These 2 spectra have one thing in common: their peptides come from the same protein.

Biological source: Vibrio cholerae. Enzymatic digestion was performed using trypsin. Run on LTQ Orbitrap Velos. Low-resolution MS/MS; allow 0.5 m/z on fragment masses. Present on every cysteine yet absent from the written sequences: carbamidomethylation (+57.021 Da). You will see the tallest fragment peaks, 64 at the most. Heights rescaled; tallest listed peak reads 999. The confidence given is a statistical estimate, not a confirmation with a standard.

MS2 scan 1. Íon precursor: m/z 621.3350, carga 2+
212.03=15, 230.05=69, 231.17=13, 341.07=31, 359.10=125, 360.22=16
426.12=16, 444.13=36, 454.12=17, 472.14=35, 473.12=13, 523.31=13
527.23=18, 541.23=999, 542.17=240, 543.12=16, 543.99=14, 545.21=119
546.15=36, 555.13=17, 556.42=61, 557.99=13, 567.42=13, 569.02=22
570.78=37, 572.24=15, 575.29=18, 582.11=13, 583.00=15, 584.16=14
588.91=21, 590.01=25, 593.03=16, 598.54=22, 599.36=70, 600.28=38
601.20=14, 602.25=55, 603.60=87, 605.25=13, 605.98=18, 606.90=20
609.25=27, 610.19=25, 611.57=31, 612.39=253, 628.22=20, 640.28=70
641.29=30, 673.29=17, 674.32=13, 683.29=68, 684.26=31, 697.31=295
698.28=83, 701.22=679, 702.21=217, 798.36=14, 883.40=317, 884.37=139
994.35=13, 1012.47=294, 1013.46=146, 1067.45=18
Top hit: TKEWGVPPTAR (prob. 99%)
Marked peaks:
212.03=15 "unassigned", 230.05=69 "b2", 231.17=13 "unassigned", 341.07=31 "b3-H2O", 359.10=125 "b3", 360.22=16 "b3+i"
426.12=16 "unassigned", 444.13=36 "y4", 454.12=17 "unassigned", 472.14=35 "unassigned", 473.12=13 "unassigned", 523.31=13 "unassigned"
527.23=18 "unassigned", 541.23=999 "y5", 542.17=240 "y5+i", 543.12=16 "unassigned", 543.99=14 "unassigned", 545.21=119 "b4"
546.15=36 "b4+i", 555.13=17 "unassigned", 556.42=61 "unassigned", 557.99=13 "unassigned", 567.42=13 "unassigned", 569.02=22 "unassigned"
570.78=37 "y10²⁺", 572.24=15 "unassigned", 575.29=18 "unassigned", 582.11=13 "unassigned", 583.00=15 "unassigned", 584.16=14 "unassigned"
588.91=21 "unassigned", 590.01=25 "unassigned", 593.03=16 "unassigned", 598.54=22 "unassigned", 599.36=70 "unassigned", 600.28=38 "unassigned"
601.20=14 "unassigned", 602.25=55 "b5", 603.60=87 "unassigned", 605.25=13 "unassigned", 605.98=18 "unassigned", 606.90=20 "unassigned"
609.25=27 "unassigned", 610.19=25 "unassigned", 611.57=31 "unassigned", 612.39=253 "parent-H2O²⁺", 628.22=20 "unassigned", 640.28=70 "y6"
641.29=30 "y6+i", 673.29=17 "unassigned", 674.32=13 "unassigned", 683.29=68 "b6-H2O", 684.26=31 "unassigned", 697.31=295 "y7"
698.28=83 "y7+i", 701.22=679 "b6", 702.21=217 "b6+i", 798.36=14 "b7", 883.40=317 "y8", 884.37=139 "y8+i"
994.35=13 "unassigned", 1012.47=294 "y9", 1013.46=146 "y9+i", 1067.45=18 "unassigned"

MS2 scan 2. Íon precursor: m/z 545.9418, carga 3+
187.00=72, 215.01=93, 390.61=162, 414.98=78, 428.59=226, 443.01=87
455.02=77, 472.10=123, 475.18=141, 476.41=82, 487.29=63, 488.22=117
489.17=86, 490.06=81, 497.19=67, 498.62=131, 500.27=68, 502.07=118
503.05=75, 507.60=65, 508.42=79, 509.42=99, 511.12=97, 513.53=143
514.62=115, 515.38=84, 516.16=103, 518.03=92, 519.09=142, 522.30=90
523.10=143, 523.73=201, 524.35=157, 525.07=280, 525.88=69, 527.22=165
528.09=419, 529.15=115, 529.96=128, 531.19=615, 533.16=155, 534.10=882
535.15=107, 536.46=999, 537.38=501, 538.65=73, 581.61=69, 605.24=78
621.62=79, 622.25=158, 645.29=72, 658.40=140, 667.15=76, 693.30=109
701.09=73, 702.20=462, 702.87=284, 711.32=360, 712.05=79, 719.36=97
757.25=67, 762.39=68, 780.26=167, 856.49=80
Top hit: TINVNTNVSAM[Oxidation]TAQR (prob. 99%)
Marked peaks:
187.00=72 "a2", 215.01=93 "b2", 390.61=162 "y7²⁺", 414.98=78 "unassigned", 428.59=226 "b8²⁺", 443.01=87 "unassigned"
455.02=77 "unassigned", 472.10=123 "b9²⁺", 475.18=141 "y4", 476.41=82 "unassigned", 487.29=63 "unassigned", 488.22=117 "unassigned"
489.17=86 "unassigned", 490.06=81 "unassigned", 497.19=67 "y9²⁺", 498.62=131 "unassigned", 500.27=68 "unassigned", 502.07=118 "unassigned"
503.05=75 "unassigned", 507.60=65 "unassigned", 508.42=79 "unassigned", 509.42=99 "unassigned", 511.12=97 "unassigned", 513.53=143 "unassigned"
514.62=115 "unassigned", 515.38=84 "unassigned", 516.16=103 "unassigned", 518.03=92 "unassigned", 519.09=142 "unassigned", 522.30=90 "unassigned"
523.10=143 "unassigned", 523.73=201 "unassigned", 524.35=157 "unassigned", 525.07=280 "unassigned", 525.88=69 "unassigned", 527.22=165 "unassigned"
528.09=419 "unassigned", 529.15=115 "unassigned", 529.96=128 "unassigned", 531.19=615 "unassigned", 533.16=155 "unassigned", 534.10=882 "unassigned"
535.15=107 "unassigned", 536.46=999 "unassigned", 537.38=501 "unassigned", 538.65=73 "unassigned", 581.61=69 "unassigned", 605.24=78 "unassigned"
621.62=79 "unassigned", 622.25=158 "y5", 645.29=72 "y12-H2O²⁺", 658.40=140 "b13-H2O²⁺", 667.15=76 "unassigned", 693.30=109 "y6"
701.09=73 "unassigned", 702.20=462 "unassigned", 702.87=284 "unassigned", 711.32=360 "y13²⁺", 712.05=79 "unassigned", 719.36=97 "unassigned"
757.25=67 "b7", 762.39=68 "y7-H2O", 780.26=167 "y7", 856.49=80 "b8"

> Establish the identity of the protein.
Flagellin A (flaA, P0C6C3).

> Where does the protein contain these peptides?
TINVNTNVSAMTAQR (2-16), TKEWGVPPTAR (183-193).

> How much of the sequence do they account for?
Of the 379 residues in the protein, the peptides cover 26, or 7%.